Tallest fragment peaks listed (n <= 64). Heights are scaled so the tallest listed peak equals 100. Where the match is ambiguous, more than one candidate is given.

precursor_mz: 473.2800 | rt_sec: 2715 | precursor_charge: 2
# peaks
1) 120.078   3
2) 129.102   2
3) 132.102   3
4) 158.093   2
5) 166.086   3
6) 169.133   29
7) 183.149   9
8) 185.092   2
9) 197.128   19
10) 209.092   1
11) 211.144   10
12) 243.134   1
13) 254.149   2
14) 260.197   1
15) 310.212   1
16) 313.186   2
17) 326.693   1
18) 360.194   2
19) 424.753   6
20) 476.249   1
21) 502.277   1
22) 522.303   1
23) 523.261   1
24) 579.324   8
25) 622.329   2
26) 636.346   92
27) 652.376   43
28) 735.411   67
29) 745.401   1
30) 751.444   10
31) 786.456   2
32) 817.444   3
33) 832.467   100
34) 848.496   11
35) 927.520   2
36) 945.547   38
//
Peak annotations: imm(F) at 120.078, y1 at 132.102, internal PV-CO at 169.133, a2 at 183.149, internal PV at 197.128, b2 at 211.144, internal PVG at 254.149, b3 at 310.212, y4 at 522.303, y5 at 579.324, y6 at 636.346, y7 at 735.411, y8 at 832.467, parent at 945.547
Candidate: LPVGGFRSL (almost certain)
Elemental formula: C44H72N12O11
Precursor mass error: +1.2 ppm
Matched intensity: 79%
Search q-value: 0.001
Protein: E3 ubiquitin-protein ligase TRIP12 (TRIP12, Q14669)
Location: 1924-1932

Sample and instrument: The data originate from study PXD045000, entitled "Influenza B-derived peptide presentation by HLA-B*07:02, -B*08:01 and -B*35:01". Taxon: Homo sapiens. Experimental condition: strain: C1R.B*07:02; material: B-lymphoblastoid cells; genotype: transfected with HLA-B*07:02; treatment: uninfected; extract: HLA class I peptides immunopurified with W6/32 antibody; fraction: pool 1. The peptides were analyzed without enzymatic digestion. The spectra were recorded on Q Exactive.